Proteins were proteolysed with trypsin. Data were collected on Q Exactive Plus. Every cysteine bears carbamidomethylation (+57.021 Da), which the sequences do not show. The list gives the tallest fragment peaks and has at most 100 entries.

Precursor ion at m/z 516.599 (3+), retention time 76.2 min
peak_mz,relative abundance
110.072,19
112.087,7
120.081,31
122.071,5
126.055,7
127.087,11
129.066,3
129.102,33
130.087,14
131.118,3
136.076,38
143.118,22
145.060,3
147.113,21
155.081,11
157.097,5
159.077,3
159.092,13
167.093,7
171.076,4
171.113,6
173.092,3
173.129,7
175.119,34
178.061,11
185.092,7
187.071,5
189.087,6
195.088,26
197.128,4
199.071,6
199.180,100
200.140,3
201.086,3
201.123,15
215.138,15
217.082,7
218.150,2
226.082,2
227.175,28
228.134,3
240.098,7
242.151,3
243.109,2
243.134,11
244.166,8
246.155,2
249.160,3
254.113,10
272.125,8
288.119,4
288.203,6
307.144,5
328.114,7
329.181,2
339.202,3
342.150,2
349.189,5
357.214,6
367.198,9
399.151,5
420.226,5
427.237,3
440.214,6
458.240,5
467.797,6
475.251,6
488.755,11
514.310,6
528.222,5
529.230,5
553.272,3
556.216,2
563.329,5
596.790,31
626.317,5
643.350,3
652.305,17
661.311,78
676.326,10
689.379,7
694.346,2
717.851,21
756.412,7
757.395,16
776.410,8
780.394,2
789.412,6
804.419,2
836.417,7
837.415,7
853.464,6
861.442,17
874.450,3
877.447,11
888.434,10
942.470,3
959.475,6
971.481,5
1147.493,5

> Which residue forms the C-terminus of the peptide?
Arginine (R).

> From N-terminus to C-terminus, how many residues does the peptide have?
Length: 13 residues.

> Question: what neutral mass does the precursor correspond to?
1546.775 Da [(m/z − 1.00728) × 3].

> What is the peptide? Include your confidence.
LLESEAMNESLRR
ID confidence: 99%

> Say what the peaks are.
112.087 [R-NH3 immonium], 175.119 [y1], 199.180 [a2], 227.175 [b2], 288.119 [int. SEA], 488.755 [y8++], 514.310 [y4-NH3], 553.272 [y9++], 596.790 [y10++], 643.350 [y5-NH3], 652.305 [y11-H2O++], 661.311 [y11++], 717.851 [y12++], 756.412 [y6-H2O], 757.395 [y6-NH3], 888.434 [y7-NH3], 959.475 [y8-NH3]